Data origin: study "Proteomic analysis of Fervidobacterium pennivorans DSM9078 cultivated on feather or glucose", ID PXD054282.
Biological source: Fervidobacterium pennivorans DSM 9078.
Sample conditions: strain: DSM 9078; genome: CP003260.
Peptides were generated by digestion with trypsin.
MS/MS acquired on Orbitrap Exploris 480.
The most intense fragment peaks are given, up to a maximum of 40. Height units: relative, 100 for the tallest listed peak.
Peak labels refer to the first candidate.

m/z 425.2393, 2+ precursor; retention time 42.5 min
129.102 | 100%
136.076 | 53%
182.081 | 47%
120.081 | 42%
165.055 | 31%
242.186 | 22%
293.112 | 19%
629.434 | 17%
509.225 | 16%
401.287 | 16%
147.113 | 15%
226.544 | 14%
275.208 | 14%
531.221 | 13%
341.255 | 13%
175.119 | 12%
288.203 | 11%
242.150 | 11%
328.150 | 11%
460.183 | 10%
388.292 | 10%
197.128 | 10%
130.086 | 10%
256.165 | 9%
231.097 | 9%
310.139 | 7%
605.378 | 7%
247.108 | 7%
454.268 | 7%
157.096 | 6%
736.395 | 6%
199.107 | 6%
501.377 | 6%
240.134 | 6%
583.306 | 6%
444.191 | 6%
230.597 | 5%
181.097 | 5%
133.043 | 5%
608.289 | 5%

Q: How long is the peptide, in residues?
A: A total of 7 residues.

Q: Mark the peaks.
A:
y_1 +Y	182.081
y_4 +PTE	509.225
y_5 +V	608.289
y_6 +K	736.395
b_2 +LK	242.186
b_3 +V	341.255
y_2-H2O	293.112
int PTE-H2O	310.139
int PTE	328.150
immonium Y	136.076

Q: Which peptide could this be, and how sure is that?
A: LKVPTEY (prob. 95%)

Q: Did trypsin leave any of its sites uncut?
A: 1: after K2.